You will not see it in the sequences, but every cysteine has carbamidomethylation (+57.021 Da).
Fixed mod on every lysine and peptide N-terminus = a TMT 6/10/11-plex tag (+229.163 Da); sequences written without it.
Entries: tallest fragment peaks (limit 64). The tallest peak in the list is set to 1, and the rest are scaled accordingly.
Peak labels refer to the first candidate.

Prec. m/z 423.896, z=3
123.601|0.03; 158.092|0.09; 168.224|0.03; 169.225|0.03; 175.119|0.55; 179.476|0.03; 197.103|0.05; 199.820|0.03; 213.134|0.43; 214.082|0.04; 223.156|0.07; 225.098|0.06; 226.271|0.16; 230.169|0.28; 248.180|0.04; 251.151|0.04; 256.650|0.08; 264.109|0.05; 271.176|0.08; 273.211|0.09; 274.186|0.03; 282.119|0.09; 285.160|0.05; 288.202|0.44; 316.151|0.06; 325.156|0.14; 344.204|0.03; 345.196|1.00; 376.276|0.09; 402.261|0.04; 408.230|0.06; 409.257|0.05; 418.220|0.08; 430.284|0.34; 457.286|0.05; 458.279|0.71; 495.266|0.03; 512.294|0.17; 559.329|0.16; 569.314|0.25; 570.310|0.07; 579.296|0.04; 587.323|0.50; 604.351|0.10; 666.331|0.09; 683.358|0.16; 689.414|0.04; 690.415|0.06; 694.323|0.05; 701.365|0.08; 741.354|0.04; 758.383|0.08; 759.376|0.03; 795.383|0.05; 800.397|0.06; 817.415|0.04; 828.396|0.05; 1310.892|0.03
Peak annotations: 345.20: b1 | 458.28: b2 | 175.12: y1 | 587.32: b3 | 288.20: y2 | 213.13: y3^2+ | 430.28: a2 | 230.17: tag ion | 569.31: y5 | 512.29: y4 | 559.33: a3 | 683.36: y6 | 666.33: y6-NH3 | 158.09: y1-NH3 | 282.12: int(GSH) | 271.18: y2-NH3 | 256.65: y4^2+ | 418.22: precursor-NH3^3+ | 701.37: b4 | 758.38: b5 | 223.16: int(HI-CO) | 408.23: y3-NH3 | 225.10: int(SH) | 197.10: int(SH-CO) | 264.11: int(GSH-H2O) | 285.16: y5^2+ | 828.40: b6-NH3 | 251.15: int(HI) | 741.35: b5-NH3 | 495.27: y4-NH3
ID: DLENGSHIR (confident)
Molecular formula: C50[13C]4H89N16[15N]O18
Backbone bonds with an ion: 8 of 8
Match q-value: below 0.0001
From protein: DNA replication licensing factor MCM3 (MCM3, P25205)
Organism: Homo sapiens
Stretches of unproven order: none

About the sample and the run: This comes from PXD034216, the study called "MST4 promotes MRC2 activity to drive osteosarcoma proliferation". Material from Homo sapiens was analysed. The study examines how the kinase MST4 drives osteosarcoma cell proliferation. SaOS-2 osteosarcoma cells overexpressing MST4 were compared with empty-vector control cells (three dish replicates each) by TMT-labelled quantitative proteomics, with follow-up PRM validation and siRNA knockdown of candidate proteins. Conditions of this sample: strain: SaOS-2; material: osteosarcoma cells; tmt mix: MST4 overexpression and empty vector control, three replicates each. Cleavage enzyme: trypsin. The peptide ions were fragmented by HCD; the mass spectrometer was Orbitrap Fusion.